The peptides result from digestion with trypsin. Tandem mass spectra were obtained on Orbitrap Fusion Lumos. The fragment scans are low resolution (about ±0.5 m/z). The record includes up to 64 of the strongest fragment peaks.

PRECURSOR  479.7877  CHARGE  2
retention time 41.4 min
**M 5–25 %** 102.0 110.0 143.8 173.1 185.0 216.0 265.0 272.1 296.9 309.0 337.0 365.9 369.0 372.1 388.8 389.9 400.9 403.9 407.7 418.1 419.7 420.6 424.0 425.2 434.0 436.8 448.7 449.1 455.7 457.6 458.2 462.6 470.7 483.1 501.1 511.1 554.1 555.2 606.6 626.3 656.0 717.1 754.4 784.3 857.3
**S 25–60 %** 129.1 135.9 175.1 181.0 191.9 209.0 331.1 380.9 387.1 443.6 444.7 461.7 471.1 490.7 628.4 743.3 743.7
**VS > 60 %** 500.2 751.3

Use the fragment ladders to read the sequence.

The precursor appears at m/z 479.7877 with charge 2+; its neutral mass is 957.561 Da.

Here is the y series, read from the C-terminus and starting from water plus a proton (19.018):
y1 175.1: +156.1 = R
y3 387.1: +212.0 = a gap that may be D + P, or L/I + V (this step gives no order)
y4 500.2: +113.1 = L/I
y5 628.4: +128.2 = K/Q
y6 743.3: +114.9 = D
y7 857.3: +114.0 = N
How far from the last y ion to MH+? 101.3 = T

Series: b; read from: N-terminus; start: a proton (1.007):
b2 216.0: +215.0 = a gap that may be K/Q + S, or N + T (this step gives no order)
b3 331.1: +115.1 = D
b? 784.3: +453.2 = residues not identified by this step
From the end of the b ladder to the whole peptide (MH+, less water): 156.3 = R

Combined: TND(K/Q)L(212.0 Da)R. These steps give only the mass of each gap. L stands for leucine or isoleucine, which have the same mass.

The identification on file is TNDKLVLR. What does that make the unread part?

VL accounts for the 212.0 gap (calc. 212.152).
Whole peptide: calculated 957.561 Da, measured 957.561.

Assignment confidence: high
Annotation:
175.1 y1
216.0 b2
331.1 b3
387.1 y3
471.1 parent-H2O++
500.2 y4
501.1 y4 13C
555.2 b5-NH3
628.4 y5
743.3 y6
784.3 b7
857.3 y7